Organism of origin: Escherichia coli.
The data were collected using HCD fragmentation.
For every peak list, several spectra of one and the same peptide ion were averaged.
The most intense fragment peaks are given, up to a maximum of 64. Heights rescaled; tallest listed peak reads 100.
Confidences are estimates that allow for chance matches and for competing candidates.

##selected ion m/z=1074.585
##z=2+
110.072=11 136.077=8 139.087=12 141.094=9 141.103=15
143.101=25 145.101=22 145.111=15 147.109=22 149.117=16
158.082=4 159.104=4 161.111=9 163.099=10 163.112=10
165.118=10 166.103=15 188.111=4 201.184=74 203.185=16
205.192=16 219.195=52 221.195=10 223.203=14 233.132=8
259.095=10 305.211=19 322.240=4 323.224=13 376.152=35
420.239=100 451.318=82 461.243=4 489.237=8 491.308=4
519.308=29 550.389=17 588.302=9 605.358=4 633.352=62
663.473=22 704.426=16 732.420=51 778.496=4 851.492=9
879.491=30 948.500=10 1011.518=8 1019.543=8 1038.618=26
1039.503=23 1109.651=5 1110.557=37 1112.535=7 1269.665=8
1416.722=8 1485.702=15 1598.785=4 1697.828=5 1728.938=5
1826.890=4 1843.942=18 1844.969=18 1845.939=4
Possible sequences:
1) [iTRAQ8plex]-DVNVFC[Carbamidomethyl]APYDLVK[iTRAQ8plex] (prob. 0.99)
Modifications: an iTRAQ 8-plex tag on the N-terminus, carbamidomethylation on C6 and an iTRAQ 8-plex tag on K13
Formula: C84[13C]14H154N22[15N]2O27S
Theoretical neutral mass: 2147.1546 Da
Intensity explained: 53%
Cleavages seen: 11 of 12
Residues whose order the peaks leave open: P8-Y9
Peak labels:
ion	m/z
b1	420.239
y1	451.318
b3	633.352
b4	732.420
b7	1110.557
int PYD	376.152
b5	879.491
b2	519.308
y6	1038.618
y3	663.473
tag ion	305.211
y2	550.389
a4	704.426
b10	1485.702
int PYDLV	588.302
a5	851.492
y8	1269.665
int PYDL	489.237
imm. Y	136.077
y7	1109.651
b12	1697.828
y12	1728.938
b11	1598.785
a2	491.308
y4	778.496
a3	605.358